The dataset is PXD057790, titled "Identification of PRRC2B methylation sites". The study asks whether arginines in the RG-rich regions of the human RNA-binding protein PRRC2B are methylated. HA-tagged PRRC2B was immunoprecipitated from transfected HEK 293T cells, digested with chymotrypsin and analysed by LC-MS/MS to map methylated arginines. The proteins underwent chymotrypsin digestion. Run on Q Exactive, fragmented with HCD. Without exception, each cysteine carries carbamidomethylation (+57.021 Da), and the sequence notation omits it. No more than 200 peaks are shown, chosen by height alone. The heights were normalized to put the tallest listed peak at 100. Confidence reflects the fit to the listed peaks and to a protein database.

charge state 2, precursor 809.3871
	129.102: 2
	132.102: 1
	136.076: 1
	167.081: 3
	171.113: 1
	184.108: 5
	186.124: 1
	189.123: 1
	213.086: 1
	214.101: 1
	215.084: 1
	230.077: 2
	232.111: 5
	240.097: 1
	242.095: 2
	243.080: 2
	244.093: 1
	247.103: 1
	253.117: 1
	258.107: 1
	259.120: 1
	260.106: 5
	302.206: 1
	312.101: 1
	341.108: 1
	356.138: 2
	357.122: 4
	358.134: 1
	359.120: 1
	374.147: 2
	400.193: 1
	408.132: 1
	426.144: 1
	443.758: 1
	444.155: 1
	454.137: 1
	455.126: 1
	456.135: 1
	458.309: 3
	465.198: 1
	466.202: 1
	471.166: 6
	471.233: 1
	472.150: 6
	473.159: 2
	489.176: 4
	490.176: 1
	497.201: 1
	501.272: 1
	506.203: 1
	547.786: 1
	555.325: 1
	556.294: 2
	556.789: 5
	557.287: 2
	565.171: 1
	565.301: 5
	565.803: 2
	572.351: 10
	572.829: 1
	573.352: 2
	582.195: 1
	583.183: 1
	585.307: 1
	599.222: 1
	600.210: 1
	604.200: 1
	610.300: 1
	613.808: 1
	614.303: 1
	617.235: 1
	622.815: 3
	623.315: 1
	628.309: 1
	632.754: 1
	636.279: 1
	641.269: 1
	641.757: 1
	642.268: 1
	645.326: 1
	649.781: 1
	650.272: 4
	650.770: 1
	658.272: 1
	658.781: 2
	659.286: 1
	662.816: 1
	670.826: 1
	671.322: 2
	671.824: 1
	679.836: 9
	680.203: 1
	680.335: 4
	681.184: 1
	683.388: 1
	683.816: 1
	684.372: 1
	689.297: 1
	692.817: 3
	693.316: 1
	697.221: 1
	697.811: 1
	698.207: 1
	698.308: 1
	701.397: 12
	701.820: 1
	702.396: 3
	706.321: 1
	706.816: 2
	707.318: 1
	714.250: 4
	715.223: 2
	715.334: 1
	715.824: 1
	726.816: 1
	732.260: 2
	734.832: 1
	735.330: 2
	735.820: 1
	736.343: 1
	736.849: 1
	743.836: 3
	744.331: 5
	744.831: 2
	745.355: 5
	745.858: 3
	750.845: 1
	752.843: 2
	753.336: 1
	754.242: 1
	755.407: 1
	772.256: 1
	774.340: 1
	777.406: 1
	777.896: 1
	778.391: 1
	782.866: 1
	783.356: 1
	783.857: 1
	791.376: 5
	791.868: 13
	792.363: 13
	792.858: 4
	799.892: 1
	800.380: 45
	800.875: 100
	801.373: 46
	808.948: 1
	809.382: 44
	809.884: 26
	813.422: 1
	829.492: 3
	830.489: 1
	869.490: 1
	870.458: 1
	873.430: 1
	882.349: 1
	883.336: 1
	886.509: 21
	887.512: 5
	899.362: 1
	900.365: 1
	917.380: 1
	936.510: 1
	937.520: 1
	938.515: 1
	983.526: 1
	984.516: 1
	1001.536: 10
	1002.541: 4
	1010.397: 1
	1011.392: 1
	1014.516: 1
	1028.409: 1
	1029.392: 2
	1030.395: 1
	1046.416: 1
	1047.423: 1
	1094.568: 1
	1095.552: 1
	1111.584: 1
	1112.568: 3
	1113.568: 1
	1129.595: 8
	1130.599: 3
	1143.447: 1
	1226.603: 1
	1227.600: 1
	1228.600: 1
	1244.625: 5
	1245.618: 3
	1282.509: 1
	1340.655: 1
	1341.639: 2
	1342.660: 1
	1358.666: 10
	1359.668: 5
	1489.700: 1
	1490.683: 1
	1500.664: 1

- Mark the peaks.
  132.102,y1
189.123,y2
302.206,y3
458.309,y4
572.351,y5
701.397,y6
829.492,y7
886.509,y8
443.758,y8^2+
1001.536,y9
501.272,y9^2+
1129.595,y10
565.301,y10^2+
1244.625,y11
622.815,y11^2+
1358.666,y12
679.836,y12^2+
1489.700,y13
745.355,y13^2+
260.106,b2
374.147,b3
489.176,b4
617.235,b5
732.260,b6
917.380,b8
1046.416,b9
658.781,b11^2+
715.334,b12^2+
743.836,b13^2+
171.113,y2-18
555.325,y5-17
683.388,y6-18
684.372,y6-17
869.490,y8-17
983.526,y9-18
984.516,y9-17
1111.584,y10-18
1112.568,y10-17
556.294,y10-18^2+
556.789,y10-17^2+
1226.603,y11-18
1227.600,y11-17
613.808,y11-18^2+
614.303,y11-17^2+
1340.655,y12-18
1341.639,y12-17
670.826,y12-18^2+
671.322,y12-17^2+
736.849,y13-17^2+
242.095,b2-18
243.080,b2-17
356.138,b3-18
357.122,b3-17
471.166,b4-18
472.150,b4-17
599.222,b5-18
600.210,b5-17
714.250,b6-18
772.256,b7-17
899.362,b8-18
1028.409,b9-18
1029.392,b9-17
649.781,b11-18^2+
650.272,b11-17^2+
706.321,b12-18^2+
706.816,b12-17^2+
734.832,b13-18^2+
735.330,b13-17^2+
232.111,a2
800.380,precursor-18^2+
800.875,precursor-17^2+
809.382,precursor^2+
186.124,internal-GK
230.077,internal-ND
244.093,internal-DQ
358.134,internal-NDQ
359.120,internal-DQD
400.193,internal-ENR
473.159,internal-NDQD
490.176,b4 M+1
557.287,y10-17^2+ M+1
565.803,y10^2+ M+1
573.352,y5 M+1
623.315,y11^2+ M+1
650.770,b11-17^2+ M+1
659.286,b11^2+ M+1
671.824,y12-17^2+ M+1
680.335,y12^2+ M+1
702.396,y6 M+1
707.318,b12-17^2+ M+1
744.331,b13^2+ M+1
744.831,b13^2+ M+2
745.858,y13^2+ M+1
801.373,precursor-17^2+ M+1
809.884,precursor^2+ M+1
830.489,y7 M+1
887.512,y8 M+1
900.365,b8-18 M+1
1002.541,y9 M+1
1030.395,b9-17 M+1
1047.423,b9 M+1
1113.568,y10-17 M+1
1130.599,y10 M+1
1228.600,y11-17 M+1
1245.618,y11 M+1
1359.668,y12 M+1

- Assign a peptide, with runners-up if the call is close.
  - QMNDQDGKENRLGL | confident, 99%

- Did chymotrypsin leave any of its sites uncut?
  1 skipped, after L12.

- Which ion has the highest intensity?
  m/z 800.875 represents precursor-17^2+, namely the whole peptide after loss of ammonia.

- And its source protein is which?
  Protein PRRC2B (PRRC2B, Q5JSZ5), residues 320 to 333.

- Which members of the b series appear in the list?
  b2, b3, b4, b5, b6, b8, b9, b11, b12 and b13.